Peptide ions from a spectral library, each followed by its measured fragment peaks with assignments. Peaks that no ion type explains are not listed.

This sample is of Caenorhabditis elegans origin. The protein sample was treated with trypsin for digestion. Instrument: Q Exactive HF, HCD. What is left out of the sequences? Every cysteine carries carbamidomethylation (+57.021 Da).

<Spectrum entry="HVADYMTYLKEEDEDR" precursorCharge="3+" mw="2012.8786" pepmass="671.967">
<peaks>
<pt x="175.119" i="0.37" label="y1"/>
<pt x="209.140" i="1.00" label="a2"/>
<pt x="237.135" i="0.55" label="b2"/>
<pt x="242.186" i="0.05" label="internal LK"/>
<pt x="286.140" i="0.06" label="internal VAD"/>
<pt x="290.147" i="0.18" label="y2"/>
<pt x="350.135" i="0.15" label="internal ADY"/>
<pt x="400.671" i="0.06" label="b7-H2O^2"/>
<pt x="419.189" i="0.23" label="y3"/>
<pt x="423.195" i="0.12" label="b4"/>
<pt x="460.700" i="0.06" label="y7^2"/>
<pt x="534.215" i="0.14" label="y4"/>
<pt x="586.261" i="0.19" label="b5"/>
<pt x="598.776" i="0.06" label="y9^2"/>
<pt x="649.301" i="0.05" label="y10^2"/>
<pt x="663.258" i="0.23" label="y5"/>
<pt x="714.820" i="0.07" label="y11^2"/>
<pt x="717.308" i="0.14" label="b6"/>
<pt x="774.290" i="0.10" label="y6-H2O"/>
<pt x="792.300" i="0.59" label="y6"/>
<pt x="796.348" i="0.13" label="y12^2"/>
<pt x="800.341" i="0.19" label="b7-H2O"/>
<pt x="818.351" i="0.16" label="b7"/>
<pt x="853.863" i="0.05" label="y13^2"/>
<pt x="880.874" i="0.05" label="y14-NH3^2"/>
<pt x="889.383" i="0.33" label="y14^2"/>
<pt x="920.395" i="0.58" label="y7"/>
<pt x="938.921" i="0.07" label="y15^2"/>
<pt x="963.402" i="0.07" label="b8-H2O"/>
<pt x="981.414" i="0.12" label="b8"/>
<pt x="1033.483" i="0.30" label="y8"/>
<pt x="1094.498" i="0.05" label="b9"/>
<pt x="1196.546" i="0.22" label="y9"/>
<pt x="1297.590" i="0.18" label="y10"/>
<pt x="1428.620" i="0.05" label="y11"/>
</peaks>
</Spectrum>
P(correct): 99%